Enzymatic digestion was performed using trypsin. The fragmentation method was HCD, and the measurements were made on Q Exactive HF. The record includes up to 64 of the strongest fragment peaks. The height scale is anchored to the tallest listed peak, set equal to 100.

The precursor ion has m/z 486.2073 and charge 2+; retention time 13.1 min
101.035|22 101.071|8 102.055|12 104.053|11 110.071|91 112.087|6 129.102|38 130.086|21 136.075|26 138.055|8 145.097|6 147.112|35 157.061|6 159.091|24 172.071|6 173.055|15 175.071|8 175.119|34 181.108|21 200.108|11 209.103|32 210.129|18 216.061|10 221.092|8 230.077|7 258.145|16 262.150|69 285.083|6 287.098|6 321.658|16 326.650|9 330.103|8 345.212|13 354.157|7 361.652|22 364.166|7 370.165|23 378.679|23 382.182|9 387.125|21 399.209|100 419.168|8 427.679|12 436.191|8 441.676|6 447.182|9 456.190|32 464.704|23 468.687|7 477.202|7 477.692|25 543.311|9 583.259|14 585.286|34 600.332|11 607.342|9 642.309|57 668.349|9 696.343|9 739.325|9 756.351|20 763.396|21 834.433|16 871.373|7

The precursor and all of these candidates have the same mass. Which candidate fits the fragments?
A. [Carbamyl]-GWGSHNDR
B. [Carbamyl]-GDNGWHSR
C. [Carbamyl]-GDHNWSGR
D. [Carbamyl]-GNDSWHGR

B, namely [Carbamyl]-GDNGWHSR. For the b and y ions, the match counts are 4 for A, 14 for B, 7 for C and 7 for D.

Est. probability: 90%
Assignments: b1 = 101.035 | imm H = 110.071 | imm R-NH3 = 112.087 | imm W = 159.091 | internal NG = 172.071 | y1 = 175.119 | b2 = 216.061 | internal DN = 230.077 | y2 = 262.150 | internal DNG = 287.098 | y5(2+) = 321.658 | b3 = 330.103 | y6-NH3(2+) = 370.165 | y6(2+) = 378.679 | y3-NH3 = 382.182 | b4 = 387.125 | y3 = 399.209 | y7-NH3(2+) = 427.679 | y7(2+) = 436.191 | parent-H2O(2+) = 477.202 | parent-NH3(2+) = 477.692 | y4 = 585.286 | y5 = 642.309 | y6-NH3 = 739.325 | y6 = 756.351 | y7 = 871.373